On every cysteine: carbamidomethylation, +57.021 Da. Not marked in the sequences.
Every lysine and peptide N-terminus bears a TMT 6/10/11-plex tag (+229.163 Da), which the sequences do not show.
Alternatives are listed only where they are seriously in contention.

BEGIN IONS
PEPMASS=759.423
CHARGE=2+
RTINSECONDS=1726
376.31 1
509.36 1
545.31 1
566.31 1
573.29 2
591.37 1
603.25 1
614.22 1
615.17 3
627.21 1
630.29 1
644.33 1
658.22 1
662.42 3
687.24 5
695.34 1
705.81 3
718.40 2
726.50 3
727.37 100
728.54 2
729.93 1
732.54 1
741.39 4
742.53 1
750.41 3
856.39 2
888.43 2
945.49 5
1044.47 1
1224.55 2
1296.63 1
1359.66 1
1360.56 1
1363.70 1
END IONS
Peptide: PM[Oxidation]VGPEAGGTK (99%)
Elemental formula: C60[13C]8H114N14[15N]2O20S; Share of listed intensity explained: 72%; Backbone bonds with an ion: 5 of 10; Species: Homo sapiens
Ions assigned: b5 727.37, y8 945.49, p-H2O^2 750.41, y5 662.42, y7 888.43, b5 13C 728.54, b6 856.39, y4 591.37

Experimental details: Organism: Homo sapiens. The sample: run type: fraction series; strain: Jurkat; material: cells; health: T-cell acute lymphoblastic leukemia cell line; time: 4 hours; tmt channels: vehicle (DMSO) x3, ALV1 1 µM, ALV2 1 µM; fraction: 1. Digestion enzyme: trypsin. Measured on Orbitrap Fusion Lumos (CID). MS2 resolution: low (0.5 m/z tolerance).